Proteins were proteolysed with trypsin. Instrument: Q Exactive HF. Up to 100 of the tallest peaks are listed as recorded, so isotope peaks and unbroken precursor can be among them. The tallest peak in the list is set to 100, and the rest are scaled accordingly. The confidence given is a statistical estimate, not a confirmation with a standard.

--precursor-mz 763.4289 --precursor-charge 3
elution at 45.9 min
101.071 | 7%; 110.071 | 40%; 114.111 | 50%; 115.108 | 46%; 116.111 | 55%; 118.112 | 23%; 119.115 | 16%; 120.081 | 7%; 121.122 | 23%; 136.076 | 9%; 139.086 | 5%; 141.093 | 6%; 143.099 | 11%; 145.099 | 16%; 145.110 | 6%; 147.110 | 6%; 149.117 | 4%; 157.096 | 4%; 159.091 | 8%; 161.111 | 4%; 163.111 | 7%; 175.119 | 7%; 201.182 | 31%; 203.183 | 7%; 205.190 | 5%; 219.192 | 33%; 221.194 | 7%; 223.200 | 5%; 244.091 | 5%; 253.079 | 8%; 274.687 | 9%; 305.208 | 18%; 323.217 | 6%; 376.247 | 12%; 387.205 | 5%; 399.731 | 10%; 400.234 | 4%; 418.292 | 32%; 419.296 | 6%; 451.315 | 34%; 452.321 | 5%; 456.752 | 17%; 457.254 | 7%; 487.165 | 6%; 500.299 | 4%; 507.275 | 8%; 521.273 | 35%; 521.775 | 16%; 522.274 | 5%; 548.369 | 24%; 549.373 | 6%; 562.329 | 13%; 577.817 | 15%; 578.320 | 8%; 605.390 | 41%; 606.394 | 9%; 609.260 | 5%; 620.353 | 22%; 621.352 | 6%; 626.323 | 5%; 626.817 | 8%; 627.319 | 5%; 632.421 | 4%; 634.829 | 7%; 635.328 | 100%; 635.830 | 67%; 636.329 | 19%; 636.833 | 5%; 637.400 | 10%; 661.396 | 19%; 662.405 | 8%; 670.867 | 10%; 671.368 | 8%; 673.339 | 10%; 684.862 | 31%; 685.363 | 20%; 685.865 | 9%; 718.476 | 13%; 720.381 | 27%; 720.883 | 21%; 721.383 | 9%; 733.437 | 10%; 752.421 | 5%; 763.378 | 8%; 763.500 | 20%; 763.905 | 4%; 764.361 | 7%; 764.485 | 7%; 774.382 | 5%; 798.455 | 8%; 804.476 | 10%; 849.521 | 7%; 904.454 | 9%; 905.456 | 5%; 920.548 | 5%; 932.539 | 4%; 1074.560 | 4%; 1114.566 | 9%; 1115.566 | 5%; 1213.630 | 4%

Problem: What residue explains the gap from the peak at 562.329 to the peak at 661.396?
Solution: Gap 99.067: valine (V), residue mass 99.068.

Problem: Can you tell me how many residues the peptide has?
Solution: It has 15 residues.

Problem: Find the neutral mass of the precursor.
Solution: Mass (neutral) 2287.265 Da, computed as (m/z − 1.00728) × 3.

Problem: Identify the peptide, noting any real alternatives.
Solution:
#1 [iTRAQ8plex]-AWVHNELDVAMIGPK[iTRAQ8plex] - 99%

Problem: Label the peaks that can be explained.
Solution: b8 2+ at 635.328; b8 2+ 13C at 635.830; reporter ion at 116.111; reporter ion at 114.111; reporter ion at 115.108; y3 at 605.390; imm. H at 110.071; b6 2+ at 521.273; y1 at 451.315; b9 2+ at 684.862; b10 2+ at 720.381; y2 at 548.369; reporter ion at 118.112; reporter ion at 121.122; b10 2+ 13C at 720.883; b9 2+ 13C at 685.363; b8 2+ 13C2 at 636.329; b3 at 661.396; b5 2+ at 456.752; reporter ion at 119.115; b6 2+ 13C at 521.775; b7 2+ at 577.817; b2 at 562.329; y4 at 718.476; b1 at 376.247; b4 2+ at 399.731; b10 2+ 13C2 at 721.383; y3 13C at 606.394; y2 2+ at 274.687; b9 2+ 13C2 at 685.865; b7 2+ 13C at 578.320; imm. W at 159.091; b8-NH3 2+ at 626.817; b4 at 798.455; b3 13C at 662.405; y5 at 849.521; b5 2+ 13C at 457.254; y2 13C at 549.373; b8-NH3 2+ 13C at 627.319; b8-H2O 2+ at 626.323; y6 at 920.548; b6 2+ 13C2 at 522.274; internal NE at 244.091; b8 2+ 13C3 at 636.833; y1 13C at 452.321; b4 2+ 13C at 400.234